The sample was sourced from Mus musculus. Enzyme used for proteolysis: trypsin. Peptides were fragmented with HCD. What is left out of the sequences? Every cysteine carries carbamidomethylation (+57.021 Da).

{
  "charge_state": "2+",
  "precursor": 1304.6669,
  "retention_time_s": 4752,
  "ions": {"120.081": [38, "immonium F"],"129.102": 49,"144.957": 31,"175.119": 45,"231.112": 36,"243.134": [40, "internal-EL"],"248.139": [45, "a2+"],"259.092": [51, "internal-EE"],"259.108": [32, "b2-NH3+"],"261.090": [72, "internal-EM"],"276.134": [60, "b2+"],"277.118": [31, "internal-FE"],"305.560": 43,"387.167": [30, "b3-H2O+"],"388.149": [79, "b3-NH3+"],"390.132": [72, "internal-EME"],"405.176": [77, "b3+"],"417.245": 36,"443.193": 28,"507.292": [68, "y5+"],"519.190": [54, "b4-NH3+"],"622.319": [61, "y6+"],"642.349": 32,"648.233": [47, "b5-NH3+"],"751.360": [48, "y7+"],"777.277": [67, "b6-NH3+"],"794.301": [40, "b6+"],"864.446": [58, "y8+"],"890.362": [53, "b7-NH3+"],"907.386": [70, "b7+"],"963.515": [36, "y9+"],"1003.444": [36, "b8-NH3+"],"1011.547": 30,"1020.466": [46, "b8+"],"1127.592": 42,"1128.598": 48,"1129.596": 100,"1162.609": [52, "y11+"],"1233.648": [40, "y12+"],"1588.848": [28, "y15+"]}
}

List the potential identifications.
1. QFEMEELILELAAQVLEDKGVGF - 0.99

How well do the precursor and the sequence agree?
Theoretical m/z = 1304.6644, thus error = +1.9 ppm.

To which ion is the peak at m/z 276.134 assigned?
The peak at m/z 276.134 comes from b2+, that is, the first 2 residues (QF), charge 1+.

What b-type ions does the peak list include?
b2, b3, b6, b7 and b8.